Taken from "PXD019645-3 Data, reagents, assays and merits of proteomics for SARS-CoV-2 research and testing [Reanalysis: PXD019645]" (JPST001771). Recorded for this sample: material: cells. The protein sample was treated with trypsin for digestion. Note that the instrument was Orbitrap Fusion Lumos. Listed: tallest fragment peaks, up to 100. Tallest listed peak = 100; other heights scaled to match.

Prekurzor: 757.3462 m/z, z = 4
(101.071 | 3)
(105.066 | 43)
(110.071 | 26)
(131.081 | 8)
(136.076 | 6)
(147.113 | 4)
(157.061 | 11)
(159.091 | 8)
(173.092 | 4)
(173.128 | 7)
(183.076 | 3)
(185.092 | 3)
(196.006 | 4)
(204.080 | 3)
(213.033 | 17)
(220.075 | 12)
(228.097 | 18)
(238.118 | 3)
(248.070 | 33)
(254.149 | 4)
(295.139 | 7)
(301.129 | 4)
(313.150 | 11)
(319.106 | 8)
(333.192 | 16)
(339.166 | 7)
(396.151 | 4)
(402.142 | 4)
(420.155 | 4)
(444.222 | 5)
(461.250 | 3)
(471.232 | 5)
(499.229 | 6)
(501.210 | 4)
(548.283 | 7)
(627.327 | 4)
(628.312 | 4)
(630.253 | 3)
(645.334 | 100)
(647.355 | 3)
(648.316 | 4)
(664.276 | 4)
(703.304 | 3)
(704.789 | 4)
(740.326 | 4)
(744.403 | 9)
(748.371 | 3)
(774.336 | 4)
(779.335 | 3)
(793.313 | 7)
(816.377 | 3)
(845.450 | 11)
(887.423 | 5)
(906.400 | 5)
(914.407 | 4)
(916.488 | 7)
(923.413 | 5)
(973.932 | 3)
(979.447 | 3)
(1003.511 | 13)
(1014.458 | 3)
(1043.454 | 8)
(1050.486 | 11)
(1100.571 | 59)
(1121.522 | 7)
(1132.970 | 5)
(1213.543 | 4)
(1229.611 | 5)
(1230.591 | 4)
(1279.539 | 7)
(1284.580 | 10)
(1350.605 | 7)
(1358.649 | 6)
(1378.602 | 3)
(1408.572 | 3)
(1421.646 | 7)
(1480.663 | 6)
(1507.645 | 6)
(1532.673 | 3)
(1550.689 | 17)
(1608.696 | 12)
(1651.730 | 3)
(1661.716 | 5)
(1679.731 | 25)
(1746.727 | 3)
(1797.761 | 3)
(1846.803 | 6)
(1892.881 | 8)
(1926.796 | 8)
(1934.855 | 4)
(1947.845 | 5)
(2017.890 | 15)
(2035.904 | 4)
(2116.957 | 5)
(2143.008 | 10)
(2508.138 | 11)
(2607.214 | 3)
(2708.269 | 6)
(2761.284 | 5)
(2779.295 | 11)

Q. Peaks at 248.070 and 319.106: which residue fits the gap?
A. The step is 71.036; alanine (A) has residue mass 71.037 and matches it.

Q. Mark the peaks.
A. y1 +K 147.11, y2 +W 333.19, y3 +Q 461.25, y4 +S 548.28, y5 +P 645.33, y6 +V 744.40, y7 +T 845.45, y8 +A 916.49, y9 +S 1003.51, y10 +P 1100.57, y11 +E 1229.61, y12 +E 1358.65, y16 1892.88, y18 +HL 2143.01, y21 +DSY 2508.14, y22 +V 2607.21, y23 +T 2708.27, y24 +A 2779.30, b2 +SC[+57.0215] 248.07, b3 +A 319.11, b4 +T 420.16, b15 1797.76, b16 +E 1926.80, y3-NH3 444.22, y5-H2O 627.33, y5-NH3 628.31, y24-H2O 2761.28, b4-H2O 402.14, b5-H2O 501.21, b11-H2O 1279.54, b20-H2O++ 1132.97, a2 220.08, AT internal 173.09, PS internal 185.09, PSQ-H2O internal 295.14, YH internal 301.13, PSQ internal 313.15, HEE internal 396.15, PSQW internal 499.23, immonium Q 101.07, immonium H 110.07, immonium Y 136.08, immonium W 159.09

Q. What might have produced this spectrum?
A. SC[+57.0215]ATVDSYHLYAYHEEPSATVPSQWK (0.99)

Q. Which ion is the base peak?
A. m/z 645.334, ion y5, the last 5 residues (PSQWK), charge 1+.

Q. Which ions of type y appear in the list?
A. y1, y2, y3, y4, y5, y6, y7, y8, y9, y10, y11, y12, y16, y18, y21, y22, y23 and y24.

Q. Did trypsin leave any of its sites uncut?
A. No, none.